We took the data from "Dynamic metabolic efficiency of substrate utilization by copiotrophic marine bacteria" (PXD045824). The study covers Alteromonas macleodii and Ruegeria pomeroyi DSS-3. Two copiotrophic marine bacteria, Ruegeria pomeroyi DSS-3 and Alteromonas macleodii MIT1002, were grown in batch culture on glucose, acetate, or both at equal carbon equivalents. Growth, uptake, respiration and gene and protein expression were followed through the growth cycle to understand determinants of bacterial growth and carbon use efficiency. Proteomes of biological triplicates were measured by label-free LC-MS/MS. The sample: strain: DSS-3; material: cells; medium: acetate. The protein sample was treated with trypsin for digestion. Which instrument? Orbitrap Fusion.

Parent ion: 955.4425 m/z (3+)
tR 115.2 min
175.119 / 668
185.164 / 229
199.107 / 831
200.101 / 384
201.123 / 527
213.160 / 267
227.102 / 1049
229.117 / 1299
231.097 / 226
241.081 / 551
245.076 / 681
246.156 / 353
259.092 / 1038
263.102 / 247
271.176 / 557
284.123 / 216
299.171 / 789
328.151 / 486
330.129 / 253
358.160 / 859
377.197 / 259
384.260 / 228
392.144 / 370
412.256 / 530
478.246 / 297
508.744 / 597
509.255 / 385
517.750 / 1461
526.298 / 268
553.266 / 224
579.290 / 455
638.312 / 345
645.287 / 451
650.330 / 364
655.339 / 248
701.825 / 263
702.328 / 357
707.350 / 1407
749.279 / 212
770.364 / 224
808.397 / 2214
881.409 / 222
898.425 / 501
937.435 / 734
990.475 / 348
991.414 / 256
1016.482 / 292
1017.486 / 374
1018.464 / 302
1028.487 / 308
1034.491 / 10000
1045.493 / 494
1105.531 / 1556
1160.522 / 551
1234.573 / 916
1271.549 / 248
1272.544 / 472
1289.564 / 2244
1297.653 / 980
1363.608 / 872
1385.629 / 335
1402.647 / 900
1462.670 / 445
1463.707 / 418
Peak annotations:
y10 1034.49
b12 1289.56
y8 808.40
y11 1105.53
y10++ 517.75
y7 707.35
internal VE 229.12
internal PE 227.10
internal EE 259.09
y12 1234.57
b13 1402.65
y13 1363.61
internal DEI 358.16
internal PE-CO 199.11
b4 299.17
y9 937.44
internal ED 245.08
y1 175.12
y10-H2O++ 508.74
a4 271.18
internal EE-H2O 241.08
b11 1160.52
b5 412.26
internal VE-CO 201.12
b9 898.43
b10 1045.49
internal PET 328.15
b12-NH3 1272.54
y5 579.29
y14 1462.67
b3 200.10
internal FDE 392.14
y6 650.33
y2 246.16
b7-NH3 638.31
b13-NH3 1385.63
y4 478.25
y10-H2O 1016.48
b6 526.30
internal VL 213.16
y3 377.20
internal EEA 330.13
b7 655.34
b12-H2O 1271.55
internal FD 263.10
internal VL-CO 185.16
a5 384.26
internal ET 231.10
b8 770.36
y11++ 553.27
Top candidate: AAGVLNEDQFDEIVEEAPETGATTMAR [firm, 99%]
Calculated monoisotopic mass: 2863.3182 Da; Mass error: -4.4 ppm; Explained intensity: 89%; Backbone bonds with an ion: 24 of 26; From protein: Ribosome maturation factor RimP (rimP, Q5LWL1); Position in protein: 174-200; Protein's organism: Ruegeria pomeroyi; Measured neutral mass: 2863.306 Da; Order not shown by the fragments: A1-G3